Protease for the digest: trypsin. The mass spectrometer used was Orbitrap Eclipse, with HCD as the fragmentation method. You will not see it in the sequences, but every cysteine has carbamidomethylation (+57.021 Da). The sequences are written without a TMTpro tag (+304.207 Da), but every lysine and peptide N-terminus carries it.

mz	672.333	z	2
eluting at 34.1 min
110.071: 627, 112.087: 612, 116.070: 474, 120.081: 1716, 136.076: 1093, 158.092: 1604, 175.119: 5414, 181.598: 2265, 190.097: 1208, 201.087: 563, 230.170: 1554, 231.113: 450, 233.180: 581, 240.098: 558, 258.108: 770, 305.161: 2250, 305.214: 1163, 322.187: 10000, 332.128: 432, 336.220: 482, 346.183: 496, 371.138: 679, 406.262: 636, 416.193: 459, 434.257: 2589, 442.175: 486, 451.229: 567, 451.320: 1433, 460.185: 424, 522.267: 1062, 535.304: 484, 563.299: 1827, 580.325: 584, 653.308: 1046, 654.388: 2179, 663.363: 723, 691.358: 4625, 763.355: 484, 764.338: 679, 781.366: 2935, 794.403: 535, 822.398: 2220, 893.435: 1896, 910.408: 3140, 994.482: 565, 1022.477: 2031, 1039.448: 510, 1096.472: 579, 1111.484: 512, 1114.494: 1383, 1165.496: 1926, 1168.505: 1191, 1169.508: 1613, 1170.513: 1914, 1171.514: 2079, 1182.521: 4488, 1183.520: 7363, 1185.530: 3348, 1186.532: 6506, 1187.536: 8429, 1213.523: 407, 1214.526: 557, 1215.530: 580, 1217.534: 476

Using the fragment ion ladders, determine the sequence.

The neutral mass of the precursor (m/z 672.333, 2+) is 1342.651 Da.

y series, C-terminal end first, starting from the mass of water plus a proton (19.018):
y1 175.119: +156.101 = R
y2 322.187: +147.068 = F
y3 451.229: +129.042 = E
y4 522.267: +71.038 = A
y5 653.308: +131.041 = M
y6 781.366: +128.058 = Q
y7 910.408: +129.042 = E
From the last y ion up to MH+: 433.25 = E with the terminal +304.21

b ladder from the N-terminus, baseline proton = 1.007:
b1 434.257: +433.250 = E with the terminal +304.21
b2 563.299: +129.042 = E
b3 691.358: +128.059 = Q
b4 822.398: +131.040 = M
b5 893.435: +71.037 = A
b6 1022.477: +129.042 = E
From the last b ion up to MH+ less water: 303.17 = tentatively F + R, order unknown

Calculated mass 1342.651 Da; matched peptide EEQMAEFR.

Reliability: very strong
Ions assigned: immonium R-NH3 (112.087), immonium F (120.081), y(1)-NH3 (158.092), y(1) (175.119), internal AE (201.087), internal EQ-H2O (240.098), internal EQ (258.108), y(2)-NH3 (305.161), intact tag (305.214), y(2) (322.187), internal MAE (332.128), a(1) (406.262), b(1) (434.257), y(3) (451.229), internal EQMA (460.185), y(4) (522.267), a(2) (535.304), b(2) (563.299), y(5) (653.308), a(3) (663.363), b(3) (691.358), y(6)-H2O (763.355), y(6)-NH3 (764.338), y(6) (781.366), a(4) (794.403), b(4) (822.398), b(5) (893.435), y(7) (910.408), a(6) (994.482), b(6) (1022.477)